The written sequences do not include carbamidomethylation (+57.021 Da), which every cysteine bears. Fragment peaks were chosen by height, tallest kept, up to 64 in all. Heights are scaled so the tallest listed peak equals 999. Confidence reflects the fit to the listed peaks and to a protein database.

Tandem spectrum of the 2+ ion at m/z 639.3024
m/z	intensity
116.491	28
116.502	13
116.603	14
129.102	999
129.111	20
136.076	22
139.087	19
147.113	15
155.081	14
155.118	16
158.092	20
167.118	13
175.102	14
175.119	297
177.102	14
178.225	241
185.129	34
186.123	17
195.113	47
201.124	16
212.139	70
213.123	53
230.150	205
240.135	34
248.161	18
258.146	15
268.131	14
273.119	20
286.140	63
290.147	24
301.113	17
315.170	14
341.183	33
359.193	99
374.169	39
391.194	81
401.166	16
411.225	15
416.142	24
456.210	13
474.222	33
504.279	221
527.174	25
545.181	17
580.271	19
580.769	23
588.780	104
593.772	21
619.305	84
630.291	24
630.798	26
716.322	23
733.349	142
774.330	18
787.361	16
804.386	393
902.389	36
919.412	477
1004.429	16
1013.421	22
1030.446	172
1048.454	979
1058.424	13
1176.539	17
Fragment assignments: 175.119 is y1+ +R, 290.147 is y2+ +D, 391.194 is y3+ +T, 504.279 is y4+ +I, 619.305 is y5+ +D, 733.349 is y6+ +N, 804.386 is y7+ +A, 919.412 is y8+ +D, 1048.454 is y9+ +E, 588.780 is y10++ +K, 230.150 is b2+ +TK, 359.193 is b3+ +E, 474.222 is b4+ +D, 774.330 is b7+ +AND, 158.092 is y1-NH3+, 273.119 is y2-NH3+, 374.169 is y3-NH3+, 716.322 is y6-NH3+, 787.361 is y7-NH3+, 902.389 is y8-NH3+, 1030.446 is y9-H2O+, 580.271 is y10-NH3++, 212.139 is b2-H2O+, 213.123 is b2-NH3+, 341.183 is b3-H2O+, 456.210 is b4-H2O+, 240.135 is internal KE-H2O, 258.146 is internal KE, 301.113 is internal DAN, 416.142 is internal DAND, 580.769 is y10-NH3++ iso1
Possible peptides:
1. TKEDANDITDR (prob. 0.99)
Formula: C50H84N16O23; Calculated mass: 1276.5895 Da; Precursor mass error: +0.6 ppm; Explained intensity: 67%; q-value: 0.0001; Neutral mass: 1276.590 Da; Order taken from the database: none

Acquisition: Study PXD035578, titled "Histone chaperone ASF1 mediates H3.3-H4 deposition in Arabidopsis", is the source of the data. The biological material was derived from Arabidopsis thaliana. Experimental condition: strain: Col-0; method: IP-MS, 140 min gradient, Orbitrap. The peptides come from proteins digested with trypsin. Dissociation method: HCD.